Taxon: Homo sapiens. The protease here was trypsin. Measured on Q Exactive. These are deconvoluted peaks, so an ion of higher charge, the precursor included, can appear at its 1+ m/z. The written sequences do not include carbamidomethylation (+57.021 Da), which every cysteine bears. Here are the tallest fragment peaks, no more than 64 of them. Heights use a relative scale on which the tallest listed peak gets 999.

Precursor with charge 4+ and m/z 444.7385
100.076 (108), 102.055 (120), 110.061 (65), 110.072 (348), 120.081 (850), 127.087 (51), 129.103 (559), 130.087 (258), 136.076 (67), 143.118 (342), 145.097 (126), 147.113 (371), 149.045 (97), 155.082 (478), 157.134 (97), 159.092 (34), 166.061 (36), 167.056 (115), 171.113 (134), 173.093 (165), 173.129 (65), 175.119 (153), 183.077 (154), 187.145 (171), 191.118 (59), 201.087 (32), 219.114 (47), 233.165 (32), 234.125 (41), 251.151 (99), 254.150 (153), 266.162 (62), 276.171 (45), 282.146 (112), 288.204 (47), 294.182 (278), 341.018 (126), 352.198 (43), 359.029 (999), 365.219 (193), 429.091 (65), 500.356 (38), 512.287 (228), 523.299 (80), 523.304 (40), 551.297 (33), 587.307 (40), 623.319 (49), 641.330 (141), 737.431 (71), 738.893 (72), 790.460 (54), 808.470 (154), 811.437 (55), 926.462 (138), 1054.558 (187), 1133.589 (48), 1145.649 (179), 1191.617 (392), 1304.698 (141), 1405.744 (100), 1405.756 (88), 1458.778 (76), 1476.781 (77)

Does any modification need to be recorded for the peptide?
None to report.

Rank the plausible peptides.
EAVATLHKDGIEFAFK (very high, 99%)

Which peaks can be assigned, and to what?
a1 102.06
imm. H 110.07
imm. F 120.08
y1-H2O 129.10
y1-NH3 130.09
internal-AV-CO 143.12
y1 147.11
internal-AV 171.11
a2 173.09
b2-H2O 183.08
internal-FA-CO 191.12
b2 201.09
internal-FA 219.11
internal-LH 251.15
internal-HK 266.16
y2-H2O 276.17
b3-H2O 282.15
y2 294.18
internal-TLH 352.20
y3 365.22
y4 512.29
y10-H2O^2 587.31
y5-H2O 623.32
y5 641.33
y13^2 738.89
y7 811.44
y8 926.46
y9 1054.56
y10 1191.62
y11 1304.70
y12 1405.74
y13-H2O 1458.78
y13 1476.78

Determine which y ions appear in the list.
y1, y2, y3, y4, y5, y7, y8, y9, y10, y11, y12 and y13.

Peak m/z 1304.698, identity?
m/z 1304.698 is labelled y11, which refers to the last 11 residues (LHKDGIEFAFK), charge 1+.

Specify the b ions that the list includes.
b2.

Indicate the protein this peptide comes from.
Cohesin subunit SA-1 (STAG1, Q8WVM7), residues 972 to 987.